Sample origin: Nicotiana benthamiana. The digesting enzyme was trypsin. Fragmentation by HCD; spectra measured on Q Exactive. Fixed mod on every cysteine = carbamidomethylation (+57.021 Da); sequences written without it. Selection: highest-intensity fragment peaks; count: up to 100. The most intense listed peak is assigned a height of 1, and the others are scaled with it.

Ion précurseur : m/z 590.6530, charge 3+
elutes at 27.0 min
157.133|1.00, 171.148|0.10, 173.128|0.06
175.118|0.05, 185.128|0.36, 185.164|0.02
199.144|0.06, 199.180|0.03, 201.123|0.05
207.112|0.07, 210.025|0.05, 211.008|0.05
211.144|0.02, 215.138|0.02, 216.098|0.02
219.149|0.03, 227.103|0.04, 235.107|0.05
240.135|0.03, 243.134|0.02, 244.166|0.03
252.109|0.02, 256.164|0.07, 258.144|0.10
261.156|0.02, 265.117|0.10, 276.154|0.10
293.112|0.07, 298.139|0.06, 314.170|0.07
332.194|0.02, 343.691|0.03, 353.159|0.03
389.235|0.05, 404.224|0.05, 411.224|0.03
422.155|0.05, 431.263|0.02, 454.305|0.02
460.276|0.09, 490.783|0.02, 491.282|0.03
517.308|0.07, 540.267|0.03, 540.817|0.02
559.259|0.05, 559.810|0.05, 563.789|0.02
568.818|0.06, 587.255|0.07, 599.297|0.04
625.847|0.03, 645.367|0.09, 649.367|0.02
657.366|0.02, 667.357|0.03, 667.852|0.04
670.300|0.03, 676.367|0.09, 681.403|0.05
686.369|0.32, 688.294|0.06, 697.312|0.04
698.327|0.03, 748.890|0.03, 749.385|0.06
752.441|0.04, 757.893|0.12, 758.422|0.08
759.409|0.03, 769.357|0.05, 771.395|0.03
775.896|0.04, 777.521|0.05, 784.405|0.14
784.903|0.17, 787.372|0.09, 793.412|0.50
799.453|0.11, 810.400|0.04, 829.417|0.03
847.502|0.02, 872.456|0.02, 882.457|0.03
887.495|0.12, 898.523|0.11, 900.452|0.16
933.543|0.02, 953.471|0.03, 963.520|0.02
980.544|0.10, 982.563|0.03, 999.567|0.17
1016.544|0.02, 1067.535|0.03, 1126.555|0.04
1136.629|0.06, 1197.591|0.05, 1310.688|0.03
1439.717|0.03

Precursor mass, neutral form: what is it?
In daltons, 1768.937, from (m/z − 1.00728) × 3.

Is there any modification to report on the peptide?
Nope.

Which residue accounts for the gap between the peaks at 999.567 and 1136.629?
Observed difference: 137.062. Matching residue: histidine (H). Residue mass: 137.059.

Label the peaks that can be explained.
157.133: a2, 793.412: y14 2+, 185.128: b2, 686.369: y6, 999.567: y9, 784.903: y14-NH3 2+, 784.405: y14-H2O 2+, 757.893: y13 2+, 799.453: y7, 898.523: y8, 265.117: internal-YT, 258.144: y2-H2O, 276.154: y2, 676.367: y12 2+, 460.276: y4, 207.112: internal-AY-CO, 314.170: internal-EAL, 256.164: b3, 1136.629: y10, 568.818: y10 2+, 298.139: internal-PEA, 173.128: internal-TV-CO, 749.385: y13-NH3 2+, 389.235: y3, 235.107: internal-AY, 201.123: internal-TV, 559.810: y10-H2O 2+, 667.852: y12-NH3 2+, 227.103: internal-PE, 667.357: y12-H2O 2+, 748.890: y13-H2O 2+, 953.471: b9-H2O, 353.159: internal-TNH, 491.282: y9-H2O 2+, 343.691: y6 2+, 540.267: internal-PEALE, 411.224: internal-LPEA, 243.134: internal-LE, 252.109: internal-NH, 216.098: internal-TN, 215.138: internal-LE-CO, 211.144: internal-LP

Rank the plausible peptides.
{"AIAYTNHTVLPEALEK": "near certain, 99%"}
Apparently also in the isolation window: YEELQITAGR, 2+, precursor 590.30. Ions: 175.118: y1, 293.112: b2, 404.224: y4, 422.155: b3, 517.308: y5, 645.367: y6, 887.495: y8